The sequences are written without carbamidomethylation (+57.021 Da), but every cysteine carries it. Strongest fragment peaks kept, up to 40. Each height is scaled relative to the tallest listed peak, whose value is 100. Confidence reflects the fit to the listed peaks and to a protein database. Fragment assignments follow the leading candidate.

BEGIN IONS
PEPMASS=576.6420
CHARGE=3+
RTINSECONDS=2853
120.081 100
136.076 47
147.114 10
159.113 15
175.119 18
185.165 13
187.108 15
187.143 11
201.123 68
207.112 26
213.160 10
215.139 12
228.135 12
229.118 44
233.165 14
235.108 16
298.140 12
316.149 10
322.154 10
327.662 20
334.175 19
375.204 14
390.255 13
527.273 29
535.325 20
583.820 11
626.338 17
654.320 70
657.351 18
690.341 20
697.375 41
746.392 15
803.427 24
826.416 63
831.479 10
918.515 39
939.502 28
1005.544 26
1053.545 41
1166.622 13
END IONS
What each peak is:
| m/z | ion |
|---|---|
| 175.119 | y(1) |
| 207.112 | y(3)++ |
| 527.273 | y(4) |
| 626.338 | y(5) |
| 697.375 | y(6) |
| 826.416 | y(7) |
| 939.502 | y(8) |
| 1053.545 | y(9) |
| 1166.622 | y(10) |
| 583.820 | y(10)++ |
| 657.351 | y(11)++ |
| 229.118 | b(2) |
| 316.149 | b(3) |
| 298.140 | b(3)-H2O |
| 201.123 | a(2) |
| 159.113 | internal SV-CO |
| 187.108 | internal SV |
| 228.135 | internal LN |
| 334.175 | internal SVF |
| 375.204 | internal FLN |
| 120.081 | F immonium |
Peptide call: VESVFLNIEAVNTHR (0.99)
Elemental formula: C76H122N22O24 | Theoretical neutral mass: 1726.9002 Da | Precursor mass error: +2.3 ppm | Cleavages seen: 12 of 14 | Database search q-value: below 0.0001

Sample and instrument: Sample species: Scophthalmus maximus. Sample conditions: material: liver lipid droplets; time: 48 hours post-injection; treatment: PBS injection (control). Proteins were subjected to digestion with trypsin. Fragmentation: HCD; instrument: Q Exactive HF.